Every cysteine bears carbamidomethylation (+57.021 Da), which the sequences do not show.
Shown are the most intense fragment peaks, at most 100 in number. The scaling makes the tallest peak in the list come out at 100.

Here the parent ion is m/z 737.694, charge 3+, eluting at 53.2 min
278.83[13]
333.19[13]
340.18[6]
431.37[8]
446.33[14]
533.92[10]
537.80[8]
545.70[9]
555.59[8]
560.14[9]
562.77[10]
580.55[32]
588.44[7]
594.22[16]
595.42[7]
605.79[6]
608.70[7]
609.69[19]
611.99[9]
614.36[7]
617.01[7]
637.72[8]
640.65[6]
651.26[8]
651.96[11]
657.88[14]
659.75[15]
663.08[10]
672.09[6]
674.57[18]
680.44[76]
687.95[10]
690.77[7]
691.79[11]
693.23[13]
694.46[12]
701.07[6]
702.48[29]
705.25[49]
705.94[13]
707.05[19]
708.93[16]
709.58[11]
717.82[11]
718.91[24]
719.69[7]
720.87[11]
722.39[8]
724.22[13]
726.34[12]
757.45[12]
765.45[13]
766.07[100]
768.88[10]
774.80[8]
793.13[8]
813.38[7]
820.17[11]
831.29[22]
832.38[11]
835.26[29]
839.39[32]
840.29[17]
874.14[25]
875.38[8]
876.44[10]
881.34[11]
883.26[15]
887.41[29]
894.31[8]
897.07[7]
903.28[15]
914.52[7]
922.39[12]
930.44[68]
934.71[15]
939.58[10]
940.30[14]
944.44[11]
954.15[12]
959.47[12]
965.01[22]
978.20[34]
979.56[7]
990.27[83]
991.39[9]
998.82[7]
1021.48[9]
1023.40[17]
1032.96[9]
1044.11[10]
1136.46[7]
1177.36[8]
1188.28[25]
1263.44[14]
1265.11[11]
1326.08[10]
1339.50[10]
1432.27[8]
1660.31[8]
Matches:
- [Gln->pyro-Glu]-QTDKPFMM[Oxidation]PIEDVFSITGR (prob. 0.98)
Calculated mass: 2210.0388 Da
Matched intensity: 34%
Backbone bonds with an ion: 10 of 18
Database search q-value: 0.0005
Neutral mass: 2210.060 Da
Identified fragments: b_13++ (766.07), b_17++ (990.27), y_6 (680.44), b_8 (978.20), b_14++ (839.39), b_10 (1188.28), b_7 (831.29), y_9 (1023.40), b_11++ (659.75), b_15++ (883.26), b_16++ (940.30), y_4 (446.33), y_3 (333.19), b_13-H2O++ (757.45), b_7 M+1 (832.38), y_8-H2O (876.44), y_8 (894.31), y_12++ (690.77), b_7-H2O (813.38), y_10 (1136.46)

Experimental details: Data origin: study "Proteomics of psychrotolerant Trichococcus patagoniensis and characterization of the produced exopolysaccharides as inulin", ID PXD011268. In terms of species, the sample is from Trichococcus patagoniensis. Sample conditions: strain: DSM 18806T; material: cells; treatment: growth at 0 °C; extract: French press lysate, in-gel tryptic digest; fraction: gel slice c. Cleaved with trypsin. For these measurements the instrument was LTQ Orbitrap and fragmentation was done by CID. Expect fragment mass errors of up to 0.5 m/z.